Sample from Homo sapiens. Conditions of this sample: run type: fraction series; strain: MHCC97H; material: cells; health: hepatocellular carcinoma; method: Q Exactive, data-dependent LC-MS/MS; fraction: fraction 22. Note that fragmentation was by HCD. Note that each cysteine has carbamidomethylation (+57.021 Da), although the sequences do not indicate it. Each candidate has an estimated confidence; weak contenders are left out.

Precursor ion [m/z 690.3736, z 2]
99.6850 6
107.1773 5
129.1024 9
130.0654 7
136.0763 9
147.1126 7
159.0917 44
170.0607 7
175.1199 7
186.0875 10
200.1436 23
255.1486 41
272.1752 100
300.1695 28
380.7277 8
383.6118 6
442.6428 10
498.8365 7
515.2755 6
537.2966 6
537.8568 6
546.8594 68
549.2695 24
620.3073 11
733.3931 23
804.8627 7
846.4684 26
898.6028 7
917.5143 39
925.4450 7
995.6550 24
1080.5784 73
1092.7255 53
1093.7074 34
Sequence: WLYALLACLEK
P(correct): 99%
Modified residues: only the fixed ones
Precursor mass error: +0.5 ppm
Explained intensity: 52%
Backbone bonds with an ion: 7 of 10
From protein: Gem-associated protein 2 (GEMIN2, O14893)
Position in protein: 214-224
Taxon: Homo sapiens
Neutral mass: 1378.733 Da
Order not shown by the fragments: W1-L2, C8-E10
Fragment assignments: 129.1024 = y1-H2O, 136.0763 = imm(Y), 147.1126 = y1, 159.0917 = imm(W), 272.1752 = a2, 300.1695 = b2, 549.2695 = y4, 620.3073 = y5, 733.3931 = y6, 846.4684 = y7, 917.5143 = y8, 1080.5784 = y9